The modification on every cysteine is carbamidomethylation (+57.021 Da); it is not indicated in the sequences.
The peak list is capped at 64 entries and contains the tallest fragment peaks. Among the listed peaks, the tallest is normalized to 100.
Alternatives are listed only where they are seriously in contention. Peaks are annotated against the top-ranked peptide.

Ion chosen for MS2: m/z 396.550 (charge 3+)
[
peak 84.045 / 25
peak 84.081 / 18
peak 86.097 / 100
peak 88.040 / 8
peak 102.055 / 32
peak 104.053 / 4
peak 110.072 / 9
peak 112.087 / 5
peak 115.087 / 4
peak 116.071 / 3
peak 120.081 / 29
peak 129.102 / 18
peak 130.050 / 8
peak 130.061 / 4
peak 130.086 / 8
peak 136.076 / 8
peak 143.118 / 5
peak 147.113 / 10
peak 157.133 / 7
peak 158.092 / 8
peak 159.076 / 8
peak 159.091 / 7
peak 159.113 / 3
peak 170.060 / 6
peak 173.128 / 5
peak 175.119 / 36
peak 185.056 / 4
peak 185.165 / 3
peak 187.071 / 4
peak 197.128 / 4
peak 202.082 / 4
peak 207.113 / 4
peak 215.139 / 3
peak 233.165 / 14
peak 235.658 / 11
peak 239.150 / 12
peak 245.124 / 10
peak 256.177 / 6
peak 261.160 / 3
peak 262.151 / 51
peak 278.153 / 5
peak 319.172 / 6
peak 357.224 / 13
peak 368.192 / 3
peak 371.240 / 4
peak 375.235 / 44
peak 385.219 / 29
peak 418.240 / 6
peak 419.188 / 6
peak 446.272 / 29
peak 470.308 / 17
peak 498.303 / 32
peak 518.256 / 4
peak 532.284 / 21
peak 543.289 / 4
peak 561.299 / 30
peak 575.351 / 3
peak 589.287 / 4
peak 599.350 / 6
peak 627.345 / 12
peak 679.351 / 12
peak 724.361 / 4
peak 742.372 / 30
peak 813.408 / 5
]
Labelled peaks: 175.119 (y1) | 262.151 (y2) | 375.235 (y3) | 446.272 (y4) | 561.299 (y5) | 256.177 (b2) | 385.219 (b3) | 498.303 (b4) | 627.345 (b5) | 742.372 (b6) | 813.408 (b7) | 158.092 (y1-NH3) | 245.124 (y2-NH3) | 543.289 (y5-H2O) | 239.150 (b2-NH3) | 120.081 (b2-NH3++) | 368.192 (b3-NH3) | 724.361 (b6-H2O) | 357.224 (a3) | 470.308 (a4) | 599.350 (a5) | 159.076 (int(DA-CO)) | 187.071 (int(DA)) | 84.045 (E-H2O immonium) | 86.097 (L/I immonium) | 88.040 (D immonium) | 102.055 (E immonium) | 112.087 (R-NH3 immonium)
Shortlist:
  VRELEDALSR, probability 99%
Bond coverage: 8 of 9
Protein: Lamin A/C (LOC127367327, A0A8C4EMZ1)
Protein positions: 316-325
Observed mass: 1186.628 Da

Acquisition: The sample material stems from Dicentrarchus labrax. The sample: material: liver; time: 85 days of feeding. The protein sample was treated with trypsin for digestion. The spectra were recorded on Q Exactive.